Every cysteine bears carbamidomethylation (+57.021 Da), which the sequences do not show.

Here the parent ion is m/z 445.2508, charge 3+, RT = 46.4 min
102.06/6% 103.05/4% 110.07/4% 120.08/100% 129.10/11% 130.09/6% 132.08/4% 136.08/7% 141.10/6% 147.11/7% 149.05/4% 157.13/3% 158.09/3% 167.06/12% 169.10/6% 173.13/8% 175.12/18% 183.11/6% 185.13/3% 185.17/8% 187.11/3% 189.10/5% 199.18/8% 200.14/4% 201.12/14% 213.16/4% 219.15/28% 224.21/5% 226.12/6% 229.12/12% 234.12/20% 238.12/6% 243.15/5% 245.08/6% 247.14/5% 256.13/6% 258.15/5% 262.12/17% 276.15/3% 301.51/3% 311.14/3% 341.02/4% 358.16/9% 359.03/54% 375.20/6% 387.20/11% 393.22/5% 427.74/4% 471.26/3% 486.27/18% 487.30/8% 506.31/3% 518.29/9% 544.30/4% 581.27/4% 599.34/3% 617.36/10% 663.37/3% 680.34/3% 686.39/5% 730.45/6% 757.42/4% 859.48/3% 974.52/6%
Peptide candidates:
* FVLDELVNKEK - 99%
Elemental formula: C61H100N14O19; Bonds covered: 8 of 10; Measured neutral mass: 1332.731 Da; Residues whose order the peaks leave open: F1-V2, N8-K9
Peak annotations:
102.06	immonium E
120.08	immonium F
129.10	y1-H2O
130.09	y1-NH3
147.11	y1
219.15	a2
247.14	b2
276.15	y2
358.16	LDE internal
471.26	VNKE internal
518.29	y4
544.30	y9++
599.34	y5-H2O
617.36	y5
730.45	y6
859.48	y7
974.52	y8

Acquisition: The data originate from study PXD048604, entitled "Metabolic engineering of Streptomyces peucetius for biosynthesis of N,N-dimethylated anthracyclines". Sample organism: Streptomyces peucetius subsp. caesius. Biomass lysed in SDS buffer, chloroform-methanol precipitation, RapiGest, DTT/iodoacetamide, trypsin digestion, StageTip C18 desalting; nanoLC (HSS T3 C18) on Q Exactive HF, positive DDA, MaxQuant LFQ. Proteolytic enzyme: trypsin. For these measurements the instrument was Q Exactive HF and fragmentation was done by HCD.